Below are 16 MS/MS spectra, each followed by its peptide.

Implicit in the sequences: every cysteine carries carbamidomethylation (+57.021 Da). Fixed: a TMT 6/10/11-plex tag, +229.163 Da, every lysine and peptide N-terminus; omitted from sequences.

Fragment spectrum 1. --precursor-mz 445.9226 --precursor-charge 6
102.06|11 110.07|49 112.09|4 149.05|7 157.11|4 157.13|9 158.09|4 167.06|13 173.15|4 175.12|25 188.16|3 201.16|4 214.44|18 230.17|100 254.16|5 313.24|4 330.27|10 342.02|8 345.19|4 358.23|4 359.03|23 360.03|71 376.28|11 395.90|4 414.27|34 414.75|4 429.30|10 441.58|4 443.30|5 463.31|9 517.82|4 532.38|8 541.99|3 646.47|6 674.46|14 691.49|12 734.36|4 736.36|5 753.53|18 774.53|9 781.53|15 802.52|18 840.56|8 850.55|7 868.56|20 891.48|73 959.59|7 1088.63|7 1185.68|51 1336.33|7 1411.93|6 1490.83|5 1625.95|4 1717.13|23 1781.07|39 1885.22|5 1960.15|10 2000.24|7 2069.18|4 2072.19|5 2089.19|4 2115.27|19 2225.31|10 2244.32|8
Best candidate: SKQLESKSNEHDHSK, strong, 90%
Mods: only the fixed ones
Chemical formula: C103[13C]16H196N28[15N]4O36
Share of listed intensity explained: 25%
Protein: Peptidyl-prolyl cis-trans isomerase G (PPIG, Q13427)
Assignments: E immonium at 102.06 | H immonium at 110.07 | intact tag at 230.17 | y1 at 376.28 | y2 at 463.31 | a2 at 646.47 | b2 at 674.46 | a3 at 774.53 | b3 at 802.52

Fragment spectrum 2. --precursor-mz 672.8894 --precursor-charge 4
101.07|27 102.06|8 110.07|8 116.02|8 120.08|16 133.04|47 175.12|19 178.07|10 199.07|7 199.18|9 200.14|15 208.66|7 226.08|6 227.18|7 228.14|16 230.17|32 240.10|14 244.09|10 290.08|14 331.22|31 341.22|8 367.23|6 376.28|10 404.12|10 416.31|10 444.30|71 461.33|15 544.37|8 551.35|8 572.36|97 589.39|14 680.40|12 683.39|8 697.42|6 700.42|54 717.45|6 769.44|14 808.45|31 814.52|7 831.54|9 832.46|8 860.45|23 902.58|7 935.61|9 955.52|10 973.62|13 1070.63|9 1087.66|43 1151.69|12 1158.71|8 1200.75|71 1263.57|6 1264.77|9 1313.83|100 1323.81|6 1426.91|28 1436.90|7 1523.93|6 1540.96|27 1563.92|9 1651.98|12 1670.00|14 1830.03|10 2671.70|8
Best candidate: HLAEQFAVGEIITDMAKK, strong, 90%
Mods: only the fixed ones
Chemical formula: C113[13C]12H205N26[15N]3O33S
Share of listed intensity explained: 18%
Protein: Serine/threonine-protein kinase VRK1 (VRK1, Q99986)
Assignments: Q immonium at 101.07 | E immonium at 102.06 | H immonium at 110.07 | F immonium at 120.08 | intact tag at 230.17 | b1 at 367.23 | y1 at 376.28 | b3 at 551.35 | b4 at 680.40 | b5 at 808.45 | y4 at 935.61 | b6 at 955.52 | y6 at 1151.69 | y7 at 1264.77 | y10 at 1563.92

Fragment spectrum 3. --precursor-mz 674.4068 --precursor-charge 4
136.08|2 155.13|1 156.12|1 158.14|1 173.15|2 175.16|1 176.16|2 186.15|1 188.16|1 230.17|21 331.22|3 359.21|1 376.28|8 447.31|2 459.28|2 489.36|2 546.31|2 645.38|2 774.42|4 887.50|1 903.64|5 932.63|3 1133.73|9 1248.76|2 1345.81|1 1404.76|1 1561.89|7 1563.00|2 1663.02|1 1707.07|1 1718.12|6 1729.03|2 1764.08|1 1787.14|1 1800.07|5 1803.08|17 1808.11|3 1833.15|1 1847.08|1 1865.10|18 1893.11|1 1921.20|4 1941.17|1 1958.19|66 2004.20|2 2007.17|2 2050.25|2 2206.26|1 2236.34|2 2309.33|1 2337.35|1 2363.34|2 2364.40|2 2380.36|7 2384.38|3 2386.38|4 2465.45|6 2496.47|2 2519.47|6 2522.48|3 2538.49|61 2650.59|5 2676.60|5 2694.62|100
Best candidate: TQSVEITKTDTEGKIK, strong, 90%
Mods: only the fixed ones
Chemical formula: C107[13C]16H212N24[15N]4O37
Share of listed intensity explained: 42%
Protein: CD2-associated protein (CD2AP, Q9Y5K6)
Assignments: intact tag at 230.17 | b1 at 331.22 | y1 at 376.28 | b2 at 459.28 | y2 at 489.36 | b3 at 546.31 | b4 at 645.38 | b5 at 774.42 | b6 at 887.50 | y4 at 903.64 | y6 at 1133.73 | y7 at 1248.76 | b8 at 1345.81 | b10 at 1561.89 | y9 at 1707.07 | y10 at 1808.11 | y11 at 1921.20 | y12 at 2050.25 | b14 at 2206.26 | y14 at 2236.34 | y15 at 2364.40 | parent at 2694.62

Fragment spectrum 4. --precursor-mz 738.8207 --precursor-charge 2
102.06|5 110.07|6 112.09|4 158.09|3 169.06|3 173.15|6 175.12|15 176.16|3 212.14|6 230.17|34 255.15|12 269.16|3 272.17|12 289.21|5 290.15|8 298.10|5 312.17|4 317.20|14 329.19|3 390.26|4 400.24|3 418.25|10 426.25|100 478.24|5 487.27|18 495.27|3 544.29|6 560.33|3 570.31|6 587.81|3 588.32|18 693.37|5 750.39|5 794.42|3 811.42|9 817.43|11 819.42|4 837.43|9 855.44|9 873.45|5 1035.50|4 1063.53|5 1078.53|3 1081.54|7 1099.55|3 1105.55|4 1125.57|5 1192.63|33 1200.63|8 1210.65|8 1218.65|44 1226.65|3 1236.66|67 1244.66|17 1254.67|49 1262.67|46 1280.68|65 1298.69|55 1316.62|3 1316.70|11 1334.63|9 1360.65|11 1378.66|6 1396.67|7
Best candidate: STS[+79.9663]TPTS[+79.9663]PGPR, strong, 90%
Mods: phosphorylation on S3 and phosphorylation on S7
Chemical formula: C52[13C]4H96N15[15N]O26P2
Share of listed intensity explained: 31%
Protein: Ataxin-2-like protein (ATXN2L, Q8WWM7)
Assignments: R-NH3 immonium at 112.09 | y1-NH3 at 158.09 | y1 at 175.12 | intact tag at 230.17 | y2-NH3 at 255.15 | y2 at 272.17 | a1 at 289.21 | y3-NH3 at 312.17 | b1 at 317.20 | y3 at 329.19 | a2 at 390.26 | b2-H2O at 400.24 | b2 at 418.25 | y4 at 426.25 | b3-H3PO4 at 487.27 | y5-H3PO4 at 495.27 | b4-H3PO4 at 588.32 | y7-H3PO4 at 693.37 | y8-H3PO4 at 794.42

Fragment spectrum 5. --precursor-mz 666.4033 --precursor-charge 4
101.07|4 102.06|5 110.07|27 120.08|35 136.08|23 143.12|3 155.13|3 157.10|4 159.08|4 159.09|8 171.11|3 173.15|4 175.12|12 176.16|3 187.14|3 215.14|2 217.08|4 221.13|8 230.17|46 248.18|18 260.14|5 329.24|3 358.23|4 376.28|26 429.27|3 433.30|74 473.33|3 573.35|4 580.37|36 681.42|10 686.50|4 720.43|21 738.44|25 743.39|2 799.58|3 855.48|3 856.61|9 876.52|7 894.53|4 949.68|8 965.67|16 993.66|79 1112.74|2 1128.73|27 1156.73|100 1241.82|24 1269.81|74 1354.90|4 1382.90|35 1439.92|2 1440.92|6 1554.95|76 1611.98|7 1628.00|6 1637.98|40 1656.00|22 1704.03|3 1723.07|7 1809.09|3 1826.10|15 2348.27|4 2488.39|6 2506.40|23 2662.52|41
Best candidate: VKIGHYILGDTLGVGTFGK, very strong, 99%
Mods: only the fixed ones
Chemical formula: C116[13C]12H207N26[15N]3O31
Share of listed intensity explained: 82%
Protein: 5'-AMP-activated protein kinase catalytic subunit alpha-1 (PRKAA1, Q13131)
Assignments: H immonium at 110.07 | F immonium at 120.08 | Y immonium at 136.08 | internal IG-CO at 143.12 | internal GV at 157.10 | internal GT at 159.08 | internal IG at 171.11 | internal TL-CO at 187.14 | internal TL at 215.14 | internal DT at 217.08 | intact tag at 230.17 | b1 at 329.24 | y1 at 376.28 | y2 at 433.30 | y3 at 580.37 | y4 at 681.42 | b2 at 686.50 | y5-H2O at 720.43 | y5 at 738.44 | b3 at 799.58 | b4 at 856.61 | y7-H2O at 876.52 | y7 at 894.53 | a5 at 965.67 | b5 at 993.66 | a6 at 1128.73 | b6 at 1156.73 | a7 at 1241.82 | b7 at 1269.81 | a8 at 1354.90 | b8 at 1382.90 | b9 at 1439.92 | b10 at 1554.95 | a11 at 1628.00 | b11-H2O at 1637.98 | b11 at 1656.00 | b13 at 1826.10

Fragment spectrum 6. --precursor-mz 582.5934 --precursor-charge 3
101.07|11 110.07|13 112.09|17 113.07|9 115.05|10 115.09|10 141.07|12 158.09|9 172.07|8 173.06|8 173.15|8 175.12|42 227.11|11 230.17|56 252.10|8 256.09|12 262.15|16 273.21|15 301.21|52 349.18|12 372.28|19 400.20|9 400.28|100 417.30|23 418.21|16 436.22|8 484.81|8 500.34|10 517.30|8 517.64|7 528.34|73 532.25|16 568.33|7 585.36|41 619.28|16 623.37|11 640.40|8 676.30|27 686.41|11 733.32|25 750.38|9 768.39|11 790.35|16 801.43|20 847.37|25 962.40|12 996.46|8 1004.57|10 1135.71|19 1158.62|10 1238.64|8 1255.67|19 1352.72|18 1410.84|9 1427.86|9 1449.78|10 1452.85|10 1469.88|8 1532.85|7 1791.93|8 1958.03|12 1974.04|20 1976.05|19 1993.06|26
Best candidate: AVQGTDGGGGSNS[+79.9663]SSR, strong, 85%; alternatively AVQGTDGGGGS[+79.9663]NSSSR, very weak, 10%; alternatively AVQGTDGGGGSNSS[+79.9663]SR, very weak, 5%
The doubt is over which residue is modified.
Mods: phosphorylation on S13
Chemical formula: C61[13C]4H110N22[15N]O31P
Share of listed intensity explained: 63%
Protein: Oxysterol-binding protein-related protein 10 (OSBPL10, Q9BXB5)
Assignments (top candidate): Q immonium at 101.07 | R-NH3 immonium at 112.09 | internal GG at 115.05 | y1-NH3 at 158.09 | internal GGG at 172.07 | internal DG at 173.06 | y1 at 175.12 | intact tag at 230.17 | y2 at 262.15 | a1 at 273.21 | b1 at 301.21 | y3 at 349.18 | a2 at 372.28 | b2 at 400.28 | y4-H3PO4 at 418.21 | a3 at 500.34 | b3 at 528.34 | y5-H3PO4 at 532.25 | b4-NH3 at 568.33 | b4 at 585.36 | y6-H3PO4 at 619.28 | y7-H3PO4 at 676.30 | b5 at 686.41 | y8-H3PO4 at 733.32 | y9-H3PO4 at 790.35 | b6 at 801.43 | y10-H3PO4 at 847.37 | y11-H3PO4 at 962.40

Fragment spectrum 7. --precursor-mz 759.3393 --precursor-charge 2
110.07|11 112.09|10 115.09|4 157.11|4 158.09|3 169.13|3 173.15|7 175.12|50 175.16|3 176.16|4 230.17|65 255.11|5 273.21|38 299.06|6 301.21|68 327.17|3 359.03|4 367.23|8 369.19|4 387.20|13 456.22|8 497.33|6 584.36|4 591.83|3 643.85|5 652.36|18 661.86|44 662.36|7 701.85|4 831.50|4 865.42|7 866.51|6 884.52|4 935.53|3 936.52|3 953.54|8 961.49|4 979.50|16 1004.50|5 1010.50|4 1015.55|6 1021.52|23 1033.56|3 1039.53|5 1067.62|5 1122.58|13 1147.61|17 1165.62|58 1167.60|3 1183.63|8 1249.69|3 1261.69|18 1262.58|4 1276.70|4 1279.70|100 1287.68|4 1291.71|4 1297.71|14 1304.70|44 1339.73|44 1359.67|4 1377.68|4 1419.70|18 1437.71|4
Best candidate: APVSGS[+79.9663]RS[+79.9663]PDR, strong, 85%; alternatively APVS[+79.9663]GSRS[+79.9663]PDR, very weak, 15%
The doubt is over which residue is modified.
Mods: phosphorylation on S6 and phosphorylation on S8
Chemical formula: C53[13C]4H99N18[15N]O25P2
Share of listed intensity explained: 31%
Protein: NF-kappa-B-activating protein (NKAP, Q8N5F7)
Assignments (top candidate): R-NH3 immonium at 112.09 | y1-H2O at 157.11 | y1-NH3 at 158.09 | y1 at 175.12 | intact tag at 230.17 | a1 at 273.21 | b1 at 301.21 | y3-H2O at 369.19 | y3 at 387.20 | y4-H3PO4 at 456.22 | b3 at 497.33 | b4 at 584.36 | b7-H3PO4 at 866.51

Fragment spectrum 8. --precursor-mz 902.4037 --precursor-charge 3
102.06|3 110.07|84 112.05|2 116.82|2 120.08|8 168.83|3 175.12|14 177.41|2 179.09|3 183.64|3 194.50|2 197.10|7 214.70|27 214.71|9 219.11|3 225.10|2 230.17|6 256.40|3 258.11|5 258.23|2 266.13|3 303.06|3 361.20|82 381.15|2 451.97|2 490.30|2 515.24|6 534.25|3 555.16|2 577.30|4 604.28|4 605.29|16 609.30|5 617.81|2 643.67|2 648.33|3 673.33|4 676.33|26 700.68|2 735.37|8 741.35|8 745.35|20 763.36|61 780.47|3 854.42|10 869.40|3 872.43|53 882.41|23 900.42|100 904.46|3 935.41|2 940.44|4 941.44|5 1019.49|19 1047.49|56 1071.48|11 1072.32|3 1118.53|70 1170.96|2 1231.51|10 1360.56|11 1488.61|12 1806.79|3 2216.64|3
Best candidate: SGCAASHFAVQECMAQHQDWR, very strong, 99%
Mods: only the fixed ones
Chemical formula: C110[13C]4H170N35[15N]O35S3
Share of listed intensity explained: 88%
Protein: Cytochrome c oxidase assembly factor 4 homolog, mitochondrial (COA4, Q9NYJ1)
Assignments: E immonium at 102.06 | H immonium at 110.07 | F immonium at 120.08 | y1 at 175.12 | internal SH-CO at 197.10 | internal FA at 219.11 | internal SH at 225.10 | intact tag at 230.17 | internal QE at 258.11 | internal QH at 266.13 | y2 at 361.20 | internal HQD at 381.15 | b8-H2O++ at 515.24 | b3 at 534.25 | a4 at 577.30 | y4 at 604.28 | b4 at 605.29 | b10++ at 609.30 | a5 at 648.33 | b11++ at 673.33 | b5 at 676.33 | a6 at 735.37 | y5 at 741.35 | b6-H2O at 745.35 | b6 at 763.36 | y6 at 869.40 | a7 at 872.43 | b7-H2O at 882.41 | b7 at 900.42 | y7 at 940.44 | y7 iso1 at 941.44 | a8 at 1019.49 | b8 at 1047.49 | y8 at 1071.48 | b9 at 1118.53 | y9 at 1231.51 | y10 at 1360.56 | y11 at 1488.61

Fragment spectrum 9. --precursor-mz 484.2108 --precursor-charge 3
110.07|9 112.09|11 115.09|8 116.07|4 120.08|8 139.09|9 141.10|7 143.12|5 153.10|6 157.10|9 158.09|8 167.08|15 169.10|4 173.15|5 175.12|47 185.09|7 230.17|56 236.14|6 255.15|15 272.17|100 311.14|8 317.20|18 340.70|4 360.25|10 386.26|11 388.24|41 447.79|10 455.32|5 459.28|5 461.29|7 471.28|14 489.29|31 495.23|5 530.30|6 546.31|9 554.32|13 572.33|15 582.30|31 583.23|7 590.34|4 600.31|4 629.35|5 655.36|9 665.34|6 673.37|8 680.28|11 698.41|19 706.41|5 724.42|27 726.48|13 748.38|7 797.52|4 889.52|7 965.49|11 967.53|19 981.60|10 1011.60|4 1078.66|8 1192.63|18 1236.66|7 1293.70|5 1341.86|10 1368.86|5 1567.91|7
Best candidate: SATTT[+79.9663]PSGS[+79.9663]PR, strong, 90%; alternatively SATTT[+79.9663]PS[+79.9663]GSPR, very weak, 5%
The doubt is over which residue is modified.
Mods: phosphorylation on T5 and phosphorylation on S9
Chemical formula: C50[13C]4H94N15[15N]O26P2
Share of listed intensity explained: 56%
Protein: AP2-associated protein kinase 1 (AAK1, Q2M2I8)
Assignments (top candidate): R-NH3 immonium at 112.09 | internal PS-CO at 157.10 | y1-NH3 at 158.09 | internal PS-H2O at 167.08 | y1 at 175.12 | internal PS at 185.09 | intact tag at 230.17 | y2-NH3 at 255.15 | y2 at 272.17 | b1 at 317.20 | a2 at 360.25 | b2 at 388.24 | a3 at 461.29 | b3-H2O at 471.28 | b3 at 489.29 | b4-H2O at 572.33 | y6-H3PO4 at 582.30 | y5 at 583.23 | b4 at 590.34 | b5-H3PO4 at 673.37 | y6 at 680.28

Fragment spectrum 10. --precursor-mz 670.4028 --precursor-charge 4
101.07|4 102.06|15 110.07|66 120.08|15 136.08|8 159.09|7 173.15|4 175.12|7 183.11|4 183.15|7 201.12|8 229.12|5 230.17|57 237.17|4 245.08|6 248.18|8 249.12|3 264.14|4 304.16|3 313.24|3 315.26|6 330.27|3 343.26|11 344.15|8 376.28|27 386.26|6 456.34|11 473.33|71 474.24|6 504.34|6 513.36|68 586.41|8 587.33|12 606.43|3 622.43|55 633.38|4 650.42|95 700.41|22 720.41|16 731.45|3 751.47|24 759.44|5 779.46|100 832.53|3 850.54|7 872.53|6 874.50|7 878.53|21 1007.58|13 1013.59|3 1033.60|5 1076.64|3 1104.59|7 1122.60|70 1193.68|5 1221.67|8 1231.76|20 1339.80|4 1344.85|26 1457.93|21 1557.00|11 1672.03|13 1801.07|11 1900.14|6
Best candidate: LLGHEVEDVIIKCQLPK, very strong, 99%
Mods: only the fixed ones
Chemical formula: C113[13C]12H211N26[15N]3O32S
Share of listed intensity explained: 84%
Protein: Regulator of nonsense transcripts 1 (UPF1, Q92900)
Assignments: Q immonium at 101.07 | E immonium at 102.06 | H immonium at 110.07 | internal EV-CO at 201.12 | internal EV at 229.12 | intact tag at 230.17 | y2++ at 237.17 | internal ED at 245.08 | a1 at 315.26 | b1 at 343.26 | internal VED at 344.15 | y1 at 376.28 | b2 at 456.34 | y2 at 473.33 | b3 at 513.36 | y3 at 586.41 | a4 at 622.43 | b4 at 650.42 | a5 at 751.47 | internal IKCQ at 759.44 | b5 at 779.46 | a6 at 850.54 | y5 at 874.50 | b6 at 878.53 | b7 at 1007.58 | b8-H2O at 1104.59 | b8 at 1122.60 | a9 at 1193.68 | b9 at 1221.67 | y6 at 1231.76 | parent++ at 1339.80 | y7 at 1344.85 | y8 at 1457.93 | y9 at 1557.00 | y10 at 1672.03 | y11 at 1801.07 | y12 at 1900.14

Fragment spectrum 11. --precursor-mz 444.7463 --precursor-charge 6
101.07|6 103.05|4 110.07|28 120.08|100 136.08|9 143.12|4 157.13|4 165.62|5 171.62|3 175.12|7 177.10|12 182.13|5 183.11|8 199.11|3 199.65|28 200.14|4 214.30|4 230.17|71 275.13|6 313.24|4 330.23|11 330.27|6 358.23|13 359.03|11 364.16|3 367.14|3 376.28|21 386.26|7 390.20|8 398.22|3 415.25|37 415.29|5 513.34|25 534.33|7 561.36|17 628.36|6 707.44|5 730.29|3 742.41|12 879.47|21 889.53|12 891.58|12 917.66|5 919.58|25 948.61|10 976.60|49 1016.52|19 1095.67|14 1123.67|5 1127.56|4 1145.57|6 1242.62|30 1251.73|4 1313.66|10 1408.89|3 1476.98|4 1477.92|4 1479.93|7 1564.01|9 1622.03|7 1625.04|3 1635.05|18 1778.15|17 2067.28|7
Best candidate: QGFKGFQVAPEHHNDHK, very strong, 99%
Mods: only the fixed ones
Chemical formula: C112[13C]12H186N31[15N]3O31
Share of listed intensity explained: 69%
Protein: Cytoplasmic aconitate hydratase (ACO1, P21399)
Assignments: Q immonium at 101.07 | H immonium at 110.07 | F immonium at 120.08 | intact tag at 230.17 | internal HH at 275.13 | a1 at 330.23 | b1 at 358.23 | internal PEH at 364.16 | internal HND at 367.14 | y1 at 376.28 | b2-NH3 at 398.22 | b2 at 415.25 | internal KG at 415.29 | y2 at 513.34 | a3 at 534.33 | y3 at 628.36 | internal PEHHND at 730.29 | y4 at 742.41 | y5 at 879.47 | a4 at 891.58 | b4 at 919.58 | a5 at 948.61 | b5 at 976.60 | y6 at 1016.52 | a6 at 1095.67 | b6 at 1123.67 | y7-H2O at 1127.56 | y7 at 1145.57 | y8 at 1242.62 | b7 at 1251.73 | y9 at 1313.66

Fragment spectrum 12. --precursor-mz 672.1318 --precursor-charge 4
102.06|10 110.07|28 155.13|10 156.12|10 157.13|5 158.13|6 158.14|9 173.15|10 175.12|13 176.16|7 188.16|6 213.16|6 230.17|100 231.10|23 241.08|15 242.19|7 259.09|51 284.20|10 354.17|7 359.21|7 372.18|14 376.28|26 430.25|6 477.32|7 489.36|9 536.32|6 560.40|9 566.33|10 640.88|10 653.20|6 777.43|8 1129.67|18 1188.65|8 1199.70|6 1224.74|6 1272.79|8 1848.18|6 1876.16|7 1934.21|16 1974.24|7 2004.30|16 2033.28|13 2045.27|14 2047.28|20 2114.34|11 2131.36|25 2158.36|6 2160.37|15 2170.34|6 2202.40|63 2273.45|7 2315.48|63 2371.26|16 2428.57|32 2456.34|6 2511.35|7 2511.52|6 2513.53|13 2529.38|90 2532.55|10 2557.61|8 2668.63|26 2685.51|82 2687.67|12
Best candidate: EAFHKQMMGGFKETK, strong, 90%
Mods: only the fixed ones
Chemical formula: C110[13C]16H201N25[15N]4O30S2
Share of listed intensity explained: 26%
Protein: Protein kinase C and casein kinase substrate in neurons protein 2 (PACSIN2, Q9UNF0)
Assignments: E immonium at 102.06 | H immonium at 110.07 | intact tag at 230.17 | b1 at 359.21 | y1 at 376.28 | b2 at 430.25 | y2 at 477.32 | b5++ at 536.32 | b6 at 1199.70 | y7 at 1224.74 | parent at 2685.51

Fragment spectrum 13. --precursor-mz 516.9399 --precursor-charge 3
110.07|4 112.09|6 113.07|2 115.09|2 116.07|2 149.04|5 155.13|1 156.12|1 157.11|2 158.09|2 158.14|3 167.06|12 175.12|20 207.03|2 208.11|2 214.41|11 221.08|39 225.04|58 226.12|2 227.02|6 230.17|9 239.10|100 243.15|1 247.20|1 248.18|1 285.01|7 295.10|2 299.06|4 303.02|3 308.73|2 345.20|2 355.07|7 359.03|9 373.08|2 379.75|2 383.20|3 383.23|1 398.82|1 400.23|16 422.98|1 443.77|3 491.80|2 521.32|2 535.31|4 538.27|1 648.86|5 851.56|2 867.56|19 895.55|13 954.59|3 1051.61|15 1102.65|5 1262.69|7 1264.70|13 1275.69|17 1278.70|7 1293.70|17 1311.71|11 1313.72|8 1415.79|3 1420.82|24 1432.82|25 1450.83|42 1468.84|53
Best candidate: GKGGHSS[+79.9663]PQR, strong, 85%; alternatively none of these, very weak, 15%
Mods: phosphorylation on S7
Chemical formula: C56[13C]8H108N19[15N]2O21P
Share of listed intensity explained: 17%
Protein: Neurabin-1 (PPP1R9A, Q9ULJ8)
Assignments: H immonium at 110.07 | R-NH3 immonium at 112.09 | y1-H2O at 157.11 | y1-NH3 at 158.09 | y1 at 175.12 | intact tag at 230.17 | b4++ at 379.75 | y3-NH3 at 383.20 | y3 at 400.23 | b6++ at 491.80 | a5 at 867.56 | b5 at 895.55 | b7-H3PO4 at 1051.61

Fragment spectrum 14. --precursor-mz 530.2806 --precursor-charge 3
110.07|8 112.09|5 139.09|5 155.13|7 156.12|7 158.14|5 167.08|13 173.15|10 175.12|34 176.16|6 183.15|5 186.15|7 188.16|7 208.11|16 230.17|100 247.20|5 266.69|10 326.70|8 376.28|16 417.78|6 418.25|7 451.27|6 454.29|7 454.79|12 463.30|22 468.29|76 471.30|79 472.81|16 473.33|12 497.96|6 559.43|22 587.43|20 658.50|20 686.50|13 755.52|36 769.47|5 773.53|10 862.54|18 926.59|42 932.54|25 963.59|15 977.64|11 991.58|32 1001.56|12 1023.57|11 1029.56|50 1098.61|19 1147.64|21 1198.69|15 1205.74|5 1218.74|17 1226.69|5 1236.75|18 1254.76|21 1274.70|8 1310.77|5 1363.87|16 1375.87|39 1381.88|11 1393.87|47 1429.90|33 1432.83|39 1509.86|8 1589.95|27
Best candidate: KVSS[+79.9663]T[+79.9663]PPVR, strong, 90%; alternatively KVS[+79.9663]ST[+79.9663]PPVR, very weak, 5%
The doubt is over which residue is modified.
Mods: phosphorylation on S4 and phosphorylation on T5
Chemical formula: C58[13C]8H117N15[15N]2O23P2
Share of listed intensity explained: 29%
Protein: Pecanex-like protein 3 (PCNX3, Q9H6A9)
Assignments (top candidate): R-NH3 immonium at 112.09 | y1 at 175.12 | intact tag at 230.17 | y4-NH3 at 451.27 | y4 at 468.29 | a1 at 559.43 | b1 at 587.43 | a2 at 658.50 | b2 at 686.50 | b3-H2O at 755.52 | b3 at 773.53 | b5-H3PO4 at 1023.57

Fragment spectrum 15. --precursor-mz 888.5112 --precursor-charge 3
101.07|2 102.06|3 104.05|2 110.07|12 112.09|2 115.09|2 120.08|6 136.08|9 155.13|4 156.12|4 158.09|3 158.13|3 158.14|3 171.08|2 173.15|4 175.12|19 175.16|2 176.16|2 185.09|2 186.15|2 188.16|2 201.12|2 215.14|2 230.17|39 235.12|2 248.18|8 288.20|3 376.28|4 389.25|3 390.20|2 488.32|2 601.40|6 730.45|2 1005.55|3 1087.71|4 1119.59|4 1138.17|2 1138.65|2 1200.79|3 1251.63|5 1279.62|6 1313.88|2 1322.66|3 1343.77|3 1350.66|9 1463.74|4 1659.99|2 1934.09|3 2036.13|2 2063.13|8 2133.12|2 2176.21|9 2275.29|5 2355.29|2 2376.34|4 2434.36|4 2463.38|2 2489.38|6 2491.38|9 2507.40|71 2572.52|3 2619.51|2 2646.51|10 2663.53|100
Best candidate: CKEENCAILKELVTLR, very strong, 99%
Mods: only the fixed ones
Chemical formula: C107[13C]12H206N27[15N]3O33S2
Share of listed intensity explained: 56%
Protein: Thimet oligopeptidase (THOP1, P52888)
Assignments: E immonium at 102.06 | R-NH3 immonium at 112.09 | y1-NH3 at 158.09 | y1 at 175.12 | intact tag at 230.17 | y2 at 288.20 | y3 at 389.25 | b1 at 390.20 | y4 at 488.32 | y5 at 601.40 | y6 at 730.45 | b4 at 1005.55 | y7 at 1087.71 | b5 at 1119.59 | y8 at 1200.79 | a6 at 1251.63 | b6 at 1279.62 | y9 at 1313.88 | a7 at 1322.66 | b7 at 1350.66 | b8 at 1463.74 | b10 at 1934.09 | b11 at 2063.13 | b12 at 2176.21 | b13 at 2275.29 | b14 at 2376.34 | parent at 2663.53

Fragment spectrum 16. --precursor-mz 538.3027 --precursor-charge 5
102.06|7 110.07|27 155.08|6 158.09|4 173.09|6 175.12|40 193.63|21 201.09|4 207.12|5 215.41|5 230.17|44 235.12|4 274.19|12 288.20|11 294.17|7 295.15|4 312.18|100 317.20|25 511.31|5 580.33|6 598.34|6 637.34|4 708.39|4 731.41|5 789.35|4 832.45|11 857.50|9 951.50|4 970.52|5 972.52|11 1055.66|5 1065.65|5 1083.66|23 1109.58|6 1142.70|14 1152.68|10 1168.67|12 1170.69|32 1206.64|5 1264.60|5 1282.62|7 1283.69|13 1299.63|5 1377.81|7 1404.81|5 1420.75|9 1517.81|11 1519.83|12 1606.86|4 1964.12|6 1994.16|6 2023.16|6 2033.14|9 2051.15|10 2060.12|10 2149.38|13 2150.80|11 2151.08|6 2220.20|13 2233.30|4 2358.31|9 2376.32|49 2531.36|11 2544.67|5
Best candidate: SPPSQKSPHDSKSPLDHR, very strong, 99%
Mods: only the fixed ones
Chemical formula: C108[13C]12H194N31[15N]3O35
Share of listed intensity explained: 70%
Protein: Chromodomain-helicase-DNA-binding protein 2 (CHD2, O14647)
Assignments: H immonium at 110.07 | y1-NH3 at 158.09 | y1 at 175.12 | internal PH-CO at 207.12 | intact tag at 230.17 | internal PH at 235.12 | y2-H2O at 294.17 | y2-NH3 at 295.15 | y2 at 312.18 | b1 at 317.20 | b3 at 511.31 | b4-H2O at 580.33 | b4 at 598.34 | y5 at 637.34 | b5-H2O at 708.39 | a6 at 1055.66 | b6-H2O at 1065.65 | b6 at 1083.66 | a7 at 1142.70 | b7-H2O at 1152.68 | y8 at 1168.67 | b7 at 1170.69 | y9 at 1283.69 | b9 at 1404.81 | y10 at 1420.75 | y11 at 1517.81 | b10 at 1519.83 | b11 at 1606.86 | b12 at 1964.12 | a13 at 2023.16 | b13-H2O at 2033.14 | b13 at 2051.15 | b16-H2O at 2358.31 | b16 at 2376.32

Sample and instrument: Sample organism: Homo sapiens. Protein cleavage by trypsin. Data acquired on Q Exactive HF-X. The software merged each recognised isotope cluster into one peak at charge 1.